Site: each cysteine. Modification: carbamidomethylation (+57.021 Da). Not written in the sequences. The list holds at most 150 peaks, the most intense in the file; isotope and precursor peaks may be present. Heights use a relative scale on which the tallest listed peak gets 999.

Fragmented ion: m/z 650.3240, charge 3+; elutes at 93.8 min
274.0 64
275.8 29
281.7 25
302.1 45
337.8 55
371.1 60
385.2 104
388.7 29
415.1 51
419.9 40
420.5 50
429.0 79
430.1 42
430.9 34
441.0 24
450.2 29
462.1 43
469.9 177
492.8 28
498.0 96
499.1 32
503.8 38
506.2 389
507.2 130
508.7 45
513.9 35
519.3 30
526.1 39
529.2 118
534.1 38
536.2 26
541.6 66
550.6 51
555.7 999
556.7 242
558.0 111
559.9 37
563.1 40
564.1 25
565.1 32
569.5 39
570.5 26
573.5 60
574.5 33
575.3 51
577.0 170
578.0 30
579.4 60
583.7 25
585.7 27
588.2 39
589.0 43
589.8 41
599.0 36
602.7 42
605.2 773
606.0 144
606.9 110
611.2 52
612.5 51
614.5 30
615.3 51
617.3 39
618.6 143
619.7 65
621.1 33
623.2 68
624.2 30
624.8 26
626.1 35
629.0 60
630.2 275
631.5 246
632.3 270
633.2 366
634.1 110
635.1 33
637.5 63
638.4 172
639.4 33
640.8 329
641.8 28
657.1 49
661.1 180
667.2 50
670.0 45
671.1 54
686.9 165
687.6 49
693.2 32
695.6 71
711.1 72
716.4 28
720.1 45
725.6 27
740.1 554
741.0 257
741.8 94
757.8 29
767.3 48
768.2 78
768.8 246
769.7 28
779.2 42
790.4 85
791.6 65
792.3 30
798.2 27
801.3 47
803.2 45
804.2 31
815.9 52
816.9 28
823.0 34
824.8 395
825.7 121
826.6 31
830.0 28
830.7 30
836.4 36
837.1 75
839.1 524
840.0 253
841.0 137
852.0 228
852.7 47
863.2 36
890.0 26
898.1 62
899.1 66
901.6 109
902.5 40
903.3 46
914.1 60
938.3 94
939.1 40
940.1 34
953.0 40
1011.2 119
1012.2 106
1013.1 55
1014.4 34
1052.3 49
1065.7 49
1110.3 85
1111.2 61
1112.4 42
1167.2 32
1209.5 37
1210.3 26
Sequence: DPESQVLELVVYDWEK [probable]
Mods: none
Error: +1.8 ppm
Bonds covered: 8 of 15
Annotated peaks:
| m/z | ion |
|---|---|
| 555.7 | b_10++ |
| 605.2 | b_11++ |
| 740.1 | y_5 |
| 839.1 | y_6 |
| 506.2 | b_9++ |
| 741.0 | y_5 isotope |
| 840.0 | y_6 isotope |
| 577.0 | y_4 |
| 686.9 | b_12++ |
| 1011.2 | b_9 |
| 901.6 | b_15++ |
| 385.2 | b_7++ |
| 938.3 | y_7 |
| 1110.3 | b_10 |
| 429.0 | b_4 |
| 898.1 | b_8 |
| 1111.2 | b_10 isotope |
| 939.1 | y_7 isotope |
| 1209.5 | b_11 |
| 578.0 | y_4 isotope |
| 1210.3 | b_11 isotope |

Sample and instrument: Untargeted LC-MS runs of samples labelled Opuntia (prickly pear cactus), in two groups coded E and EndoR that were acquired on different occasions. enzyme=trypsin. Ion dissociation was performed by CID. MS2 resolution: low (0.5 m/z tolerance).